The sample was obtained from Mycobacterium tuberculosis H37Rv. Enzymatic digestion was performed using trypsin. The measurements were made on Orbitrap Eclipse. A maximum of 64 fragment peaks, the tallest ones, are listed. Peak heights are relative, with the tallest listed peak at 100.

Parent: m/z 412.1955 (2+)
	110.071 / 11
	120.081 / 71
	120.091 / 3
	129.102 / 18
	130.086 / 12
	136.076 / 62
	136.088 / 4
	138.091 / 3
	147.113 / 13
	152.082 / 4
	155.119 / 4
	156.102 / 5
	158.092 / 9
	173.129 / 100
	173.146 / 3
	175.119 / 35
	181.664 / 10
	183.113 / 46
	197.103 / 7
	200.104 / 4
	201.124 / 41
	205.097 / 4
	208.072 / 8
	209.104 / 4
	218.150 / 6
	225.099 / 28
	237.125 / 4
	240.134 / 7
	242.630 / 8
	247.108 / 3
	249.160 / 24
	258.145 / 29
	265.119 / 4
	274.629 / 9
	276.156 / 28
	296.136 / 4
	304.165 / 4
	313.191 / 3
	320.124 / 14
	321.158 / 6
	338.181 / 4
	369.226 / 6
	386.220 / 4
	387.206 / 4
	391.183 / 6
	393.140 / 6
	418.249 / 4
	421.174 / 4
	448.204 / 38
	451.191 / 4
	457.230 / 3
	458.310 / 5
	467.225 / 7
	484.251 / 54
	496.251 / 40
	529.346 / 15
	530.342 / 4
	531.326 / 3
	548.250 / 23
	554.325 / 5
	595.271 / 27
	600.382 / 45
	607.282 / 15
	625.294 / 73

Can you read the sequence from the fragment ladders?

Given a precursor m/z of 412.1955 and a charge of 2+, the neutral mass equals 822.376 Da.

y series from the C-terminal end, starting value H2O + H+ (19.018):
y1 147.113: +128.095 = K
y2 276.156: +129.043 = E
y3 391.183: +115.027 = D
y4 448.204: +57.021 = G
y5 595.271: +147.067 = F
Step from the last y ion to MH+: 228.11 = possibly D + L/I, or E + V, or M + P (order not shown)

Reading, N- to C-terminus: (228.11 Da)FGDEK (unresolved stretches are given as masses).

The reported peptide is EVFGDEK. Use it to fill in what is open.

Gap 228.11 -> EV (228.111)
Its calculated mass is 822.376 Da, and the precursor gives 822.376.

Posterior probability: 0.99
Ions assigned: 147.113 -> y1 +K, 276.156 -> y2 +E, 391.183 -> y3 +D, 448.204 -> y4 +G, 595.271 -> y5 +F, 129.102 -> y1-H2O, 130.086 -> y1-NH3, 258.145 -> y2-H2O, 201.124 -> a2, 304.165 -> internal VFG, 320.124 -> internal FGD, 120.081 -> immonium F
Apparently also in the isolation window: SHAAGLLR/2 at m/z 412.74, with 175.119 -> y1, 225.099 -> b2, 296.136 -> b3, 458.310 -> y4, 529.346 -> y5, 600.382 -> y6